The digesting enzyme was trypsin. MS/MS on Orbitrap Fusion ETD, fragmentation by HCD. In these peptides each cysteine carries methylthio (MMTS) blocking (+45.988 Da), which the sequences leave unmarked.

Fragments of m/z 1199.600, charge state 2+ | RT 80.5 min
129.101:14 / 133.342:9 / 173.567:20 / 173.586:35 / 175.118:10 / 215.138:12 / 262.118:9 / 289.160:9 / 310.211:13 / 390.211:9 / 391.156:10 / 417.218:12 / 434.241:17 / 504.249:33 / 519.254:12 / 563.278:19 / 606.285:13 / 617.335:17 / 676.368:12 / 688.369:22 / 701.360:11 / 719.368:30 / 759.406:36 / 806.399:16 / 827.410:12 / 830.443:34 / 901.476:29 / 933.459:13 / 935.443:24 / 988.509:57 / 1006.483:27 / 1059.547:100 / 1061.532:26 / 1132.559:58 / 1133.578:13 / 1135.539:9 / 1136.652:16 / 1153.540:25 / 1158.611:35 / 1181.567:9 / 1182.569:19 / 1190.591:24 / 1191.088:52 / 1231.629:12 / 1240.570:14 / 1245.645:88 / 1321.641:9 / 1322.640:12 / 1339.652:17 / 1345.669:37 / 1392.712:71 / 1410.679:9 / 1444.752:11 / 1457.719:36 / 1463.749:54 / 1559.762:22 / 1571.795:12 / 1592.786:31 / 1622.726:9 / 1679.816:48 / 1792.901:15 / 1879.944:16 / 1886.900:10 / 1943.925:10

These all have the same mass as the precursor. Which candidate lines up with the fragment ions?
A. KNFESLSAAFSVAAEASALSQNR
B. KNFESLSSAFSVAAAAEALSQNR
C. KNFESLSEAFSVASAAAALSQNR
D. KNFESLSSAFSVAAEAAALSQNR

Answer: C
Compare the matched b and y ions: 17 for A, 16 for B, 31 for C and 18 for D.

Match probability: 99%
Annotation: 175.118 y1 | 262.118 int(NF) | 289.160 y2 | 390.211 b3 | 391.156 int(NFE) | 417.218 y3 | 504.249 y4 | 519.254 b4 | 606.285 b5 | 617.335 y5 | 688.369 y6 | 701.360 b6-18 | 719.368 b6 | 759.406 y7 | 806.399 b7 | 830.443 y8 | 901.476 y9 | 935.443 b8 | 988.509 y10 | 1006.483 b9 | 1059.547 y11 | 1135.539 y22(2+) | 1153.540 b10 | 1158.611 y12 | 1190.591 p-18(2+) | 1191.088 p-17(2+) | 1240.570 b11 | 1245.645 y13 | 1321.641 b12-18 | 1322.640 b12-18 13C | 1339.652 b12 | 1392.712 y14 | 1410.679 b13 | 1463.749 y15 | 1592.786 y16 | 1679.816 y17 | 1792.901 y18 | 1879.944 y19